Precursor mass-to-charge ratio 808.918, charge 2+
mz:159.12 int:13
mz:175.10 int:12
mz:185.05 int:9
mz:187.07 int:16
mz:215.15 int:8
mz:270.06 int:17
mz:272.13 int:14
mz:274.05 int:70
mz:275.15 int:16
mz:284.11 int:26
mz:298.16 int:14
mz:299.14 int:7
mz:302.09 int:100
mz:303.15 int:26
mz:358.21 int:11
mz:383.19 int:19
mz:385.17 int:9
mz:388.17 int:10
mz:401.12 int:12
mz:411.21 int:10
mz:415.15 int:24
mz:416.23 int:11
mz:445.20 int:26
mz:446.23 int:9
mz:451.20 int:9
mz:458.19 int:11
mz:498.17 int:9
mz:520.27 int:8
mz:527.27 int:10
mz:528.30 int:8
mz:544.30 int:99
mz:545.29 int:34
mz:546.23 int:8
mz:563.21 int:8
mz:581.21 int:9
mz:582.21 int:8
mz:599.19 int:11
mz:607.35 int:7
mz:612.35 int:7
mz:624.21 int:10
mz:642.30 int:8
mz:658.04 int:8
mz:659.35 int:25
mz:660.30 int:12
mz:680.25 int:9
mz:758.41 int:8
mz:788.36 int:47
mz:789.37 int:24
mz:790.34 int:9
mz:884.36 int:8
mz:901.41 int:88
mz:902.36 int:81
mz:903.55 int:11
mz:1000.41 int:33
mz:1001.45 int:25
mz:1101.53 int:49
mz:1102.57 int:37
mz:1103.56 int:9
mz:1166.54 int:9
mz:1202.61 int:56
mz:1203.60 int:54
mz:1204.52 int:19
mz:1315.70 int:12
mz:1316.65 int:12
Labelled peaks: 175.10 is y1, 388.17 is y3, 445.20 is y4, 544.30 is y5, 659.35 is y6, 788.36 is y7, 901.41 is y8, 451.20 is y8++, 1000.41 is y9, 1101.53 is y10, 1202.61 is y11, 1315.70 is y12, 302.09 is b2, 415.15 is b3, 272.13 is y2-NH3, 527.27 is y5-NH3, 642.30 is y6-NH3, 284.11 is b2-H2O, 498.17 is b4-H2O, 599.19 is b5-H2O, 274.05 is a2, 159.12 is W immonium, 446.23 is y4 iso1, 545.29 is y5 iso1, 660.30 is y6 iso1, 789.37 is y7 iso1, 1001.45 is y9 iso1, 1102.57 is y10 iso1, 1316.65 is y12 iso1
Candidates:
1) DWLTTVLEDVGVNR, 99%
Monoisotopic mass: 1615.8206 Da
Bonds covered: 11 of 13
Protein match: Histidine-specific methyltransferase SAM-dependent domain-containing protein (Tery_0701, Q118D9)
Protein positions: 225-238

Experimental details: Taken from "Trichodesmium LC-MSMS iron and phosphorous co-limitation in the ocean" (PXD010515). Organism of origin: Trichodesmium erythraeum IMS101. Recorded for this sample: strain: IMS101. The sample was digested using trypsin. Data acquired on Orbitrap Fusion. Fragment masses are of low resolution, good to about 0.5 m/z.